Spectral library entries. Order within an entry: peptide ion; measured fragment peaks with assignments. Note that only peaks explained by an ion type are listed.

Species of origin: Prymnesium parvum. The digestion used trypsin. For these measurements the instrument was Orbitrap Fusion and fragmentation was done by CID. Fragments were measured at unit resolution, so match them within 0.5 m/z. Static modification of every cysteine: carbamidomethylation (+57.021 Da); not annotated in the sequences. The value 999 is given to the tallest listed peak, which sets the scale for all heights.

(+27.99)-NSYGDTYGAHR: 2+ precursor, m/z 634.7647
876.44 [999] [y8]
625.71 [858] [parent-H2O++]
440.28 [707] [y4]
704.35 [594] [y6]
603.33 [497] [y5]
877.37 [350] [y8 isotope]
312.28 [252] [y2]
666.21 [247] [b6]
547.18 [237] [b5-H2O]
819.45 [218] [y7]
520.22 [189] [y9++]
1094.46 [181] [b10]
811.25 [162] [b7-H2O]
393.16 [162] [b3]
375.04 [155] [b3-H2O]
383.22 [152] [y3]
563.73 [126] [y10++]
604.26 [117] [y5 isotope]
438.69 [104] [y8++]
648.25 [94] [b6-H2O]
441.15 [86] [y4 isotope]
433.26 [83] [b4-NH3]
365.17 [82] [a3]
548.12 [82] [b5-H2O isotope]
450.11 [81] [b4]
230.07 [73] [b2]
1095.51 [69] [b10 isotope]
432.09 [68] [b4-H2O]
820.29 [66] [y7 isotope]
939.35 [64] [b9-H2O]
886.36 [63] [b8]
294.21 [60] [y2-H2O]
1039.40 [55] [y9]
423.23 [46] [y4-NH3]
Estimated confidence: 90%

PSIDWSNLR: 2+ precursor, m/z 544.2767
790.46 [999] [y6]
675.45 [935] [y5]
903.54 [722] [y7]
489.30 [597] [y4]
413.23 [553] [b4]
535.37 [415] [parent-H2O++]
990.51 [408] [y8]
185.14 [203] [b2]
280.18 [183] [b3-H2O]
599.31 [144] [b5]
773.48 [125] [y6-NH3]
402.25 [107] [y3]
298.17 [102] [b3]
772.48 [82] [y6-H2O or a7]
581.32 [81] [b5-H2O]
167.08 [60] [b2-H2O]
913.42 [55] [b8]
288.30 [49] [y2]
Estimated confidence: 99%

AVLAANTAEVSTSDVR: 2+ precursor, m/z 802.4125
664.28 [999] [y6]
793.42 [844] [parent-H2O++]
940.51 [675] [b10]
577.25 [621] [y5]
963.46 [597] [y9]
763.42 [557] [y7]
1178.61 [436] [y11]
1249.62 [435] [y12]
1064.54 [416] [y10]
841.46 [376] [b9]
641.40 [270] [b7]
540.29 [226] [b6]
274.18 [198] [y2]
1027.56 [170] [b11]
389.25 [167] [y3]
694.32 [167] [b8-H2O]
355.34 [162] [b4]
941.33 [159] [b10 isotope]
712.38 [158] [b8]
1161.56 [118] [y11-NH3]
624.35 [114] [b7-NH3]
476.25 [102] [y4]
1429.66 [94] [b15]
Estimated confidence: 99%